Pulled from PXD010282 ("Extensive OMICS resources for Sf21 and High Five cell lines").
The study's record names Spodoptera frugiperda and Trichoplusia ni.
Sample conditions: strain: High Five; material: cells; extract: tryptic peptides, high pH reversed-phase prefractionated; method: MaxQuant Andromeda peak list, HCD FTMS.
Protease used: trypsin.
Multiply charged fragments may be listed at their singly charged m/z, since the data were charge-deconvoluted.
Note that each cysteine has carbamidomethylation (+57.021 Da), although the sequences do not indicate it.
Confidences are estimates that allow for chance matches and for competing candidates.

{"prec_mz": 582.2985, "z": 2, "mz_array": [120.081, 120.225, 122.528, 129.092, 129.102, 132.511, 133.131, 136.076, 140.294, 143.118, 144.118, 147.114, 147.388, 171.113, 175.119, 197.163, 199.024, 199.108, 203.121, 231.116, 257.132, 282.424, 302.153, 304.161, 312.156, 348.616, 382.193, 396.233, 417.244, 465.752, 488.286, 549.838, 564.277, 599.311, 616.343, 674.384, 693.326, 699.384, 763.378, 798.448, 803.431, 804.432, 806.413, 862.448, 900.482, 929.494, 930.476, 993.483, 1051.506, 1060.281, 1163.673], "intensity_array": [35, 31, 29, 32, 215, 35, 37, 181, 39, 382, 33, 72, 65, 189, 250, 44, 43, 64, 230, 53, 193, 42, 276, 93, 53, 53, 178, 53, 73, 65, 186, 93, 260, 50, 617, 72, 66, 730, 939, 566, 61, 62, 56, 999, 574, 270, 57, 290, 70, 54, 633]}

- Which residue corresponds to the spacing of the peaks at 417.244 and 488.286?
  A gap of 71.042 fits alanine (A), residue mass 71.037.

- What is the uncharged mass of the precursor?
  1162.582 Da, the result of (m/z minus 1.00728) times 2.

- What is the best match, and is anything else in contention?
  GLMVM(+15.99)QALER
Estimated probability: 0.99

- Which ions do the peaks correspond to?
  a2 (143.118), b2 (171.113), y1 (175.119), int(MV-28) (203.121), int(MV) (231.116), b3 (302.153), y2 (304.161), y6^2 (382.193), y3 (417.244), y4 (488.286), y5-17 (599.311), y5 (616.343), y6 (763.378), y7-64 (798.448), y7 (862.448), y8-64 (929.494), y8 (993.483)